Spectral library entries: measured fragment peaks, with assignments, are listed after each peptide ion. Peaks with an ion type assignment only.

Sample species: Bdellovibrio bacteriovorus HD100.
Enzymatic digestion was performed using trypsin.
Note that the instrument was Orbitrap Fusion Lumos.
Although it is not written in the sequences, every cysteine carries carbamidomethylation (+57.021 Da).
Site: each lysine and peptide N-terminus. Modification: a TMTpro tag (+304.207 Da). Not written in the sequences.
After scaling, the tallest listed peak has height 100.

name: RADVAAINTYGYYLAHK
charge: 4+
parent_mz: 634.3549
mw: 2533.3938
m_z: [136.075, 209.103, 294.693, 305.214, 324.193, 330.211, 386.752, 444.765, 451.320, 468.282, 501.306, 558.328, 588.379, 599.847, 608.851, 659.415, 690.384, 710.384, 718.893, 772.500, 800.425, 881.956, 888.524, 935.562, 938.500, 973.611, 974.012, 1001.608, 1115.653, 1216.693, 1436.780, 1437.782]
RelativeIntensity: [62, 3, 41, 12, 25, 14, 4, 22, 69, 9, 16, 34, 44, 18, 49, 32, 14, 7, 100, 13, 41, 16, 6, 7, 4, 3, 3, 6, 5, 3, 4, 4]
assignment: ["imm. Y", "int(AH)", "y2(2+)", "tag ion", "b3(2+)", "y3(2+)", "y4(2+)", "b6(2+)", "y1", "y5(2+)", "b7(2+)", "b8(2+)", "y2", "b9-18(2+)", "b9(2+)", "y3", "b10(2+)", "y9(2+)", "b11(2+)", "y4", "b12(2+)", "b13(2+)", "b6", "y5", "b14(2+)", "a7", "b15(2+)", "b7", "b8", "b9", "b11", "b11 M+1"]
Confidence in the match: 99%

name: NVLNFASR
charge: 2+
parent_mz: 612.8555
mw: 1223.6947
m_z: [245.123, 262.150, 305.212, 316.161, 419.257, 463.228, 480.255, 490.331, 518.325, 577.270, 594.297, 603.847, 604.339, 631.408, 690.351, 707.382, 745.451, 806.448, 864.525, 892.517, 963.560]
RelativeIntensity: [15, 8, 11, 18, 49, 10, 30, 15, 78, 26, 22, 36, 27, 53, 11, 23, 100, 28, 15, 30, 20]
assignment: ["y2-17", "y2", "tag ion", "y3-17", "b1", "y4-17", "y4", "a2", "b2", "y5-17", "y5", "precursor-18(2+)", "precursor-17(2+)", "b3", "y6-17", "y6", "b4", "y7", "a5", "b5", "b6"]
Confidence in the match: 99%

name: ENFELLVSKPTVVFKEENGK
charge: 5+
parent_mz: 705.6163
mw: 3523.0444
m_z: [120.080, 227.174, 277.117, 280.164, 298.174, 305.214, 397.243, 434.256, 451.319, 502.330, 508.340, 520.341, 548.298, 656.888, 695.367, 824.409, 834.992, 835.495, 920.029, 928.539, 937.492, 976.616, 1050.575, 1149.652]
RelativeIntensity: [14, 2, 3, 4, 4, 19, 2, 8, 6, 44, 28, 8, 29, 4, 31, 100, 9, 11, 5, 19, 65, 4, 15, 3]
assignment: ["imm. F", "int(LL)", "int(FE)", "int(PTV-18)", "int(PTV)", "tag ion", "int(PTVV)", "b1", "y1", "int(SK-18)", "y2", "int(SK)", "b2", "y6(2+)", "b3", "b4", "b9(2+)", "b9(2+) M+1", "y11-17(2+)", "y11(2+)", "b5", "int(PTVVFK)", "b6", "b7"]
Confidence in the match: 99%

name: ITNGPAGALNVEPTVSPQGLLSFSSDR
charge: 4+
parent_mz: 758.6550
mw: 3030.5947
m_z: [120.080, 175.119, 214.118, 226.118, 228.134, 280.164, 283.139, 298.175, 343.160, 377.176, 385.207, 396.221, 418.298, 464.209, 519.345, 603.807, 611.275, 633.387, 690.409, 698.307, 795.904, 811.392, 858.500, 915.522, 924.474, 981.497, 986.557, 1092.523, 1099.638, 1109.556, 1206.608, 1213.681, 1293.639, 1392.703, 1441.789, 1590.807]
RelativeIntensity: [14, 25, 12, 21, 11, 14, 21, 9, 9, 9, 21, 11, 44, 23, 12, 40, 30, 29, 100, 92, 14, 84, 30, 22, 15, 74, 55, 10, 19, 20, 96, 13, 47, 13, 16, 27]
assignment: ["imm. F", "y1", "int(NV)", "int(PQ)", "int(LN)", "int(PTV-18)", "int(PQG)", "int(PTV)", "int(NVE)", "y3", "int(PTVS)", "int(PQGL)", "b1", "y4", "b2", "y11(2+)", "y5", "b3", "b4", "y6", "y15(2+)", "y7", "b6", "b7", "y8", "y9", "b8", "y10-17", "b9", "y10", "y11", "b10", "y12", "y13", "b12", "y15"]
Confidence in the match: 99%